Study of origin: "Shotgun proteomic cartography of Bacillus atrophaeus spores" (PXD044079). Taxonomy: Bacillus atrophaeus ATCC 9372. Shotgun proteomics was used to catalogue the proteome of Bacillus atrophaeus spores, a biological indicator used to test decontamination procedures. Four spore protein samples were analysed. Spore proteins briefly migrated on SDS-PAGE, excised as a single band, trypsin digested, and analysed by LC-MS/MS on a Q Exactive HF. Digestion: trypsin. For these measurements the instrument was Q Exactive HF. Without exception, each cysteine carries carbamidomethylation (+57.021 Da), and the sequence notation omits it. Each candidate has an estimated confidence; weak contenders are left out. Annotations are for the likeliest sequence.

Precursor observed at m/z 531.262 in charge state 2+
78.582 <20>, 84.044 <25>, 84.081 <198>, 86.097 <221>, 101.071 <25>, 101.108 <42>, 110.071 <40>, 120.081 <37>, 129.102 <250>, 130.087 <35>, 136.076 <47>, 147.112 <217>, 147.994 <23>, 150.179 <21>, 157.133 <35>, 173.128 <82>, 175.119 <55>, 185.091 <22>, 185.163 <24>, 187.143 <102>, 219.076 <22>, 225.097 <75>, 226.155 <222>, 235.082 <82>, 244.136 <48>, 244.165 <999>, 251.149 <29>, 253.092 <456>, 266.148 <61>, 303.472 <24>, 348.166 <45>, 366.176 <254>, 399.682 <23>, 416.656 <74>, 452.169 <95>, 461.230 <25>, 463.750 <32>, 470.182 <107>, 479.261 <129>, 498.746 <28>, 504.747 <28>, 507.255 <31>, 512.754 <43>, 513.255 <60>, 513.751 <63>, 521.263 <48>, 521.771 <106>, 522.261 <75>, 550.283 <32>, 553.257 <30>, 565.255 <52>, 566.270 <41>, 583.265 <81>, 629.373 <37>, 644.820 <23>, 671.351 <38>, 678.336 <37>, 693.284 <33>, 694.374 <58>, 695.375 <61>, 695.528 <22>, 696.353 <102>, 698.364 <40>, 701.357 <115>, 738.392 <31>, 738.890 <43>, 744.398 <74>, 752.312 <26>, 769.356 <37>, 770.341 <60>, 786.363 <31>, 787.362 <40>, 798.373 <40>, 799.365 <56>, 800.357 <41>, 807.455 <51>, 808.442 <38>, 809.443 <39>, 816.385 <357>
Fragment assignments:
- Imm-K-NH3, 84.081
- Imm-L/I, 86.097
- Imm-K, 101.108
- Imm-H, 110.071
- y1-H2O+, 129.102
- y1-NH3+, 130.087
- y1+, 147.112
- a2+, 225.097
- y2-H2O+, 226.155
- b2-H2O+, 235.082
- y2+, 244.165
- int HI, 251.149
- b2+, 253.092
- b3-H2O+, 348.166
- b3+, 366.176
- y4-H2O+, 452.169
- y4+, 470.182
- b4+, 479.261
- precursor-H2O++, 522.261
- y5-H2O+, 565.255
- y5+, 583.265
- y6-H2O+, 678.336
- y6+, 696.353
- b7-H2O+, 800.357
Candidate: DHIIISDPK with an aluminium ion in place of three protons (+23.958 Da) (unlocalised) - probable, 90%
Taxon: Bacillus atrophaeus